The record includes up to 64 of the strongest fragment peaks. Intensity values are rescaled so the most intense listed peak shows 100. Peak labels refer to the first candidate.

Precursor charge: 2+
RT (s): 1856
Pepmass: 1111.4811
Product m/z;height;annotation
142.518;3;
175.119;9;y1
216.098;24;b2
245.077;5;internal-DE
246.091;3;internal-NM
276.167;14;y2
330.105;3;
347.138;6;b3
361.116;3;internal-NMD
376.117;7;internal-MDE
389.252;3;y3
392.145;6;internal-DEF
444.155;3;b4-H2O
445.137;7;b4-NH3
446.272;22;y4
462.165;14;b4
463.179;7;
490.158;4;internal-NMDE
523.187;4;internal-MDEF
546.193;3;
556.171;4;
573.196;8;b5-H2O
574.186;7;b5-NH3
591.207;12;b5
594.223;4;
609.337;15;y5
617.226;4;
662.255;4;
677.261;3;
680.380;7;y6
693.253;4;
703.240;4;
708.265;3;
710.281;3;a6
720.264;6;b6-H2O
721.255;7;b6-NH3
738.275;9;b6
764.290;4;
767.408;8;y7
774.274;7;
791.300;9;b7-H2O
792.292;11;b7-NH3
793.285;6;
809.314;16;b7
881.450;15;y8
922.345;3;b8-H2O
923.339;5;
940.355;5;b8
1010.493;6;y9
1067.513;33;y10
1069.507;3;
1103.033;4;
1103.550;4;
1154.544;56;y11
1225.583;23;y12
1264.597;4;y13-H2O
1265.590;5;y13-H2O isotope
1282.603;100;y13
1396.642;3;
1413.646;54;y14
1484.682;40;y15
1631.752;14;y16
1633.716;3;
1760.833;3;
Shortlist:
1) TNMDEFAMGASGENSAYGITR (99%)
Molecular formula: C91H140N26O35S2 | Precursor mass error: +2.7 ppm | Intensity explained: 87% | Source protein: Glutamyl-tRNA(Gln) amidotransferase subunit A (gatA, B2UMP4) | Position in protein: 114-134 | Order not shown by the fragments: T1-N2

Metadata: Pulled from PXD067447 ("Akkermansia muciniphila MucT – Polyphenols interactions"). Source organism: Akkermansia muciniphila ATCC BAA-835. Recorded for this sample: strain: MucT (ATCC BAA-835); material: cells; medium: basal medium; treatment: vehicle control; time: 21 h. Proteolysis: trypsin. Which instrument and fragmentation? Orbitrap Exploris 480 and HCD.